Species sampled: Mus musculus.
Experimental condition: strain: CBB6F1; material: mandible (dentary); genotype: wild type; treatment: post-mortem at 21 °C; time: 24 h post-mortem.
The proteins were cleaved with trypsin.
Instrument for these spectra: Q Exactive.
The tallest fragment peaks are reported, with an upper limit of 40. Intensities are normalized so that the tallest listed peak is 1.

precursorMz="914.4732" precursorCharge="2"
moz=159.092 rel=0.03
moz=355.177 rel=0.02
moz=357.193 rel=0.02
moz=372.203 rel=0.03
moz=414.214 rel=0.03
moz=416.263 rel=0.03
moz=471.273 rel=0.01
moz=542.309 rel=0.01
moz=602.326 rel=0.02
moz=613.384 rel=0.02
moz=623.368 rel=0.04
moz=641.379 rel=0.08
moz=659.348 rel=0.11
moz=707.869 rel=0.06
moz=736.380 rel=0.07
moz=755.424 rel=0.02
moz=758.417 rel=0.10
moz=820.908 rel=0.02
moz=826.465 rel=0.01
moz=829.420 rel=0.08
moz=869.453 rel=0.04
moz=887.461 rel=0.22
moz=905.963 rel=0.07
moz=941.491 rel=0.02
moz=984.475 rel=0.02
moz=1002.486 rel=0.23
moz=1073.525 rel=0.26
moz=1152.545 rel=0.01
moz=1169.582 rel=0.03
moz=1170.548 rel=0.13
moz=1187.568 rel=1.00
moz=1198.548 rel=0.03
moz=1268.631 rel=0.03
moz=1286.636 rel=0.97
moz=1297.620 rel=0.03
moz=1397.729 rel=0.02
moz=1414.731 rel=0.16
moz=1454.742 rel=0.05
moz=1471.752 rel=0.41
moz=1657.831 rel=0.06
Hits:
1. GLWGKVNADEVGGEALGR [0.99]
Modified residues: none | Theoretical neutral mass: 1826.9275 Da | Share of listed intensity explained: 96% | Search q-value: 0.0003 | Cleavage: one end was not made by the enzyme | Stretches of unproven order: G1-L2, G13-E14, A15-R18
Explained peaks: 159.092 W immonium; 357.193 b(3); 372.203 WGK internal; 414.214 b(4); 416.263 y(4); 471.273 WGKV internal; 542.309 b(5); 602.326 y(6); 613.384 a(6); 623.368 b(6)-H2O; 641.379 b(6); 659.348 y(7); 707.869 y(14)^2; 736.380 y(15)^2; 755.424 b(7); 758.417 y(8); 820.908 y(16)-NH3^2; 826.465 b(8); 829.420 y(16)^2; 869.453 y(9)-H2O; 887.461 y(9); 905.963 p-NH3^2; 941.491 b(9); 984.475 y(10)-H2O; 1002.486 y(10); 1073.525 y(11); 1170.548 y(12)-NH3; 1187.568 y(12); 1268.631 y(13)-H2O; 1286.636 y(13); 1414.731 y(14); 1471.752 y(15); 1657.831 y(16)